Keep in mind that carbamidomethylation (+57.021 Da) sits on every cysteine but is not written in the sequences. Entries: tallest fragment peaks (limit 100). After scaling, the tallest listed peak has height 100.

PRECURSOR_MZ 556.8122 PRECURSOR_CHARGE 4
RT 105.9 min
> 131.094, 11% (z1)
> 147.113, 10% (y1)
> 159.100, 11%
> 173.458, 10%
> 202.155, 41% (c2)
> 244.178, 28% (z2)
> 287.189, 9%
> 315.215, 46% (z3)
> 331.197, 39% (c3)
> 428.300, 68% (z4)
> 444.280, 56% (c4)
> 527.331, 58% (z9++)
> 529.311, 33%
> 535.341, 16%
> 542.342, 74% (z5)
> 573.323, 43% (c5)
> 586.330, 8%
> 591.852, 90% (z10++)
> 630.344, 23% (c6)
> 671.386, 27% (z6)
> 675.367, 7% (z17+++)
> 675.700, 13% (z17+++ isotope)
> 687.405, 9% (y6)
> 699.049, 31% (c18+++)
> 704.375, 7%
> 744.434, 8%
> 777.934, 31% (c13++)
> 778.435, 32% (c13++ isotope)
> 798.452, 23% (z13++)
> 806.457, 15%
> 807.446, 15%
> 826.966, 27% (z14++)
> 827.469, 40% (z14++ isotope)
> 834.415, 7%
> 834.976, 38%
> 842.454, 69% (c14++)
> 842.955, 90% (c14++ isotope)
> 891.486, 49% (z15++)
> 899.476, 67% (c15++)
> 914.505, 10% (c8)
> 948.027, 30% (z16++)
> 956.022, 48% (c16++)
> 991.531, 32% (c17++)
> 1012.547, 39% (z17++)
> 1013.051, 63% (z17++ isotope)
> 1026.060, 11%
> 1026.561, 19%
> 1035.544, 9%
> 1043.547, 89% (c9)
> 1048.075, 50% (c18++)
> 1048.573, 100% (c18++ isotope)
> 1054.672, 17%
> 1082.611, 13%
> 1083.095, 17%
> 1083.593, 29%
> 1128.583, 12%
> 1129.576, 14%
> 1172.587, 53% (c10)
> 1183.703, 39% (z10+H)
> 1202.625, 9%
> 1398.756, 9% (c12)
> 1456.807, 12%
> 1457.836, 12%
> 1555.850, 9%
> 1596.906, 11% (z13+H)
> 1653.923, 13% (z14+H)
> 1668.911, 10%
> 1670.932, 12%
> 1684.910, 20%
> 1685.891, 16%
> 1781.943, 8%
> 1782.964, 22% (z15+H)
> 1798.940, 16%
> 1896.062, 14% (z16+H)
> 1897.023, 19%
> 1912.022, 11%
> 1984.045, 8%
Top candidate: LAELEGRQEELLRENLALK (0.99)
Mods: none; Formula: C96H166N28O32; Theoretical neutral mass: 2223.2223 Da; Precursor error: -1.2 ppm; Bond coverage: 15 of 18; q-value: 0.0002; Source protein: Coiled-coil domain-containing protein 85B (Ccdc85b, Q6PDY0); Order not fixed by the main ion series: L1-A2, R7-Q8

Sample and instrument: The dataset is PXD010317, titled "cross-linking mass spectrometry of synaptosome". Taxonomy: Mus musculus. The sample: run type: fraction series; strain: C57BL/6; material: hippocampus; extract: synaptosome fraction; treatment: DSSO cross-linking; fraction: SCX fraction 18. Protein digestion was performed with trypsin. The instrument was LTQ Orbitrap Elite, and the fragmentation method was ETD.